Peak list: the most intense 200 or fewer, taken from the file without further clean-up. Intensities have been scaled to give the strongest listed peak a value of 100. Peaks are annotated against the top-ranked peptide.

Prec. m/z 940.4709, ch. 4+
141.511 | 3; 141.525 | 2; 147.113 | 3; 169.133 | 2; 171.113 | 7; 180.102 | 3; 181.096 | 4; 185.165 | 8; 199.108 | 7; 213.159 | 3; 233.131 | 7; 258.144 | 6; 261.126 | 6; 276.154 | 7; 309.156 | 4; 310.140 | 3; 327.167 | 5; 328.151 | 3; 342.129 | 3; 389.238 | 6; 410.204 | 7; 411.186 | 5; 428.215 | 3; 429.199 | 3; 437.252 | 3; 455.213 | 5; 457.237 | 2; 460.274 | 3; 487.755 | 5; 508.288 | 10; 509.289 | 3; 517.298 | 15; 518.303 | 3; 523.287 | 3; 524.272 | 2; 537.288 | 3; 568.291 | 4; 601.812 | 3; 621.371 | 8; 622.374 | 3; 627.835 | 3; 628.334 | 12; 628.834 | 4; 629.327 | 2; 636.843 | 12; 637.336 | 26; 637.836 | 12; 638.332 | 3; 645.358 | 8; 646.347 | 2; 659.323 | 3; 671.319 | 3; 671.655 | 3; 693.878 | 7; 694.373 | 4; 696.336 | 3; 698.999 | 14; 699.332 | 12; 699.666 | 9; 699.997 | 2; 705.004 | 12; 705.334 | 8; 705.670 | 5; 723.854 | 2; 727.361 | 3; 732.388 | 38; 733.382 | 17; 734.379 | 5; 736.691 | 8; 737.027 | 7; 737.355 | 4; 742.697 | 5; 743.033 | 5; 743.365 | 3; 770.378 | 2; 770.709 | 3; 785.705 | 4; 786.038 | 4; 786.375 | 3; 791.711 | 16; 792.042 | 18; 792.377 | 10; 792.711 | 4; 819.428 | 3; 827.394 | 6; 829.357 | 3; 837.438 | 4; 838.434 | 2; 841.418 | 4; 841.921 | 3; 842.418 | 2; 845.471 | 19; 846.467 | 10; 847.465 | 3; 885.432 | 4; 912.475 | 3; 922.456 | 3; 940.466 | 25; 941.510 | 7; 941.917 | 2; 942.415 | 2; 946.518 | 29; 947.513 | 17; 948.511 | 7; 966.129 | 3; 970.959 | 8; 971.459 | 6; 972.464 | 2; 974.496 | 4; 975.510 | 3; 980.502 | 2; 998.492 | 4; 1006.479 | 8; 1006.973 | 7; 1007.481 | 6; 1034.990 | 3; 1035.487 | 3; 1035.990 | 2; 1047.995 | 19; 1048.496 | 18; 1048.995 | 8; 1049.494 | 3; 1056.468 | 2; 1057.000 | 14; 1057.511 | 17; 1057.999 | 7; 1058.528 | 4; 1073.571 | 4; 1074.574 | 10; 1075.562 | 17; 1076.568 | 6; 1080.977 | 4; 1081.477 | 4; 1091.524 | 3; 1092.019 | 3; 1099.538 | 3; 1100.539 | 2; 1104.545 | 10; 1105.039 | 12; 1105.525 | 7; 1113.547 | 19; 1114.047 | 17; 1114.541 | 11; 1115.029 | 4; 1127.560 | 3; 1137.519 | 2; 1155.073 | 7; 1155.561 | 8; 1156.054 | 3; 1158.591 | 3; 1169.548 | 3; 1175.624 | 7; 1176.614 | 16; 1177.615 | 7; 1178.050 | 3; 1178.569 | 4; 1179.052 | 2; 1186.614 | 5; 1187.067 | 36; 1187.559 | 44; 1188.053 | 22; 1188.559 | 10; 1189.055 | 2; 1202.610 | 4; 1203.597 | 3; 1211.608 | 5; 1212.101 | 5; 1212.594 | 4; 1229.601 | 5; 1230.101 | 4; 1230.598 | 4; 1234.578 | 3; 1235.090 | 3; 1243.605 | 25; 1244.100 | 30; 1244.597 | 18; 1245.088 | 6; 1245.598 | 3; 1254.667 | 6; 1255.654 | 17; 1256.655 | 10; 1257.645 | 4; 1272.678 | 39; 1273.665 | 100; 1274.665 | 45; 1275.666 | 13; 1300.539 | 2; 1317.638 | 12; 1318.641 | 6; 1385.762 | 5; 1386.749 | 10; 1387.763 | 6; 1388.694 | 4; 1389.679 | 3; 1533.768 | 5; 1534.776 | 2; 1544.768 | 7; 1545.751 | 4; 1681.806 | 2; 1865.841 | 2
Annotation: 147.113 y1, 276.154 y2, 389.238 y3, 460.274 y4, 517.298 y5, 645.358 y6, 732.388 y7, 845.471 y8, 946.518 y9, 1075.562 y10, 1176.614 y11, 1273.665 y12, 637.336 y12^2, 1386.749 y13, 693.878 y13^2, 1533.768 y14, 213.159 b2, 437.252 b4, 508.288 b5, 621.371 b6, 837.438 b8, 974.496 b9, 487.755 b9^2, 1073.571 b10, 537.288 b10^2, 1202.610 b11, 601.812 b11^2, 1317.638 b12, 659.323 b12^2, 1388.694 b13, 1544.768 b15, 1681.806 b16, 841.418 b16^2, 970.959 b19^2, 1006.479 b20^2, 671.319 b20^3, 1057.000 b21^2, 705.004 b21^3, 1113.547 b22^2, 742.697 b22^3, 1187.067 b23^2, 791.711 b23^3, 1243.605 b24^2, 258.144 y2-H2O, 628.334 y6-NH3, 1058.528 y10-NH3, 1158.591 y11-H2O, 1255.654 y12-H2O, 1099.538 y21-NH3^2, 819.428 b8-H2O, 1047.995 b21-H2O^2, 1104.545 b22-H2O^2, 1178.050 b23-H2O^2, 185.165 a2, 940.466 prec^4, 171.113 internal-PT-CO, 181.096 internal-PT-H2O, 199.108 internal-PT, 233.131 internal-LM[+15.9949]-CO, 261.126 internal-LM[+15.9949], 310.140 internal-PTQ[+0.9840]-H2O, 328.151 internal-PTQ[+0.9840], 429.199 internal-PTQ[+0.9840]T, 509.289 b5 M+1, 518.303 y5 M+1, 622.374 b6 M+1, 637.836 y12^2 M+1, 671.655 b20^3 M+1, 705.334 b21^3 M+1, 705.670 b21^3 M+2, 743.033 b22^3 M+1, 743.365 b22^3 M+2, 792.042 b23^3 M+1, 792.377 b23^3 M+2, 792.711 b23^3 M+3, 841.921 b16^2 M+1, 842.418 b16^2 M+2, 846.467 y8 M+1, 847.465 y8 M+2, 971.459 b19^2 M+1, 1006.973 b20^2 M+1, 1007.481 b20^2 M+2, 1048.496 b21-H2O^2 M+1, 1048.995 b21-H2O^2 M+2, 1049.494 b21-H2O^2 M+3, 1076.568 y10 M+1, 1105.039 b22-H2O^2 M+1, 1114.047 b22^2 M+1, 1114.541 b22^2 M+2, 1177.615 y11 M+1, 1187.559 b23^2 M+1, 1188.053 b23^2 M+2, 1188.559 b23^2 M+3, 1244.100 b24^2 M+1, 1244.597 b24^2 M+2, 1245.088 b24^2 M+3, 1256.655 y12-H2O M+1, 1274.665 y12 M+1, 1275.666 y12 M+2, 1318.641 b12 M+1, 1387.763 y13 M+1, 1534.776 y14 M+1
Peptide call: VISHAISEHVEDAGVHSGDATLM[+15.9949]LPTQ[+0.9840]TISQGAIEK
ID confidence: 50%
Also possible: VISHAISEHVEDAGVHSGDATLM[+15.9949]LPTQTISQGAIEK via the M+1 peak (45%)
Deamidation and a 13C precursor both add about 1 Da.
Protein: Carbamoyl-phosphate synthase [ammonia], mitochondrial (Cps1, P07756); Location: 1187-1222; Neutral mass: 3757.854 Da

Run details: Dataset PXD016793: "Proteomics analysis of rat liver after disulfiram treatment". Biological source: Rattus norvegicus. The sample: strain: Sprague-Dawley; material: liver; treatment: none (standard diet alone); dose: 0 mg/kg body weight; medium: standard diet; time: 12 weeks. Proteolysis: trypsin. MS/MS on Q Exactive, fragmentation by HCD.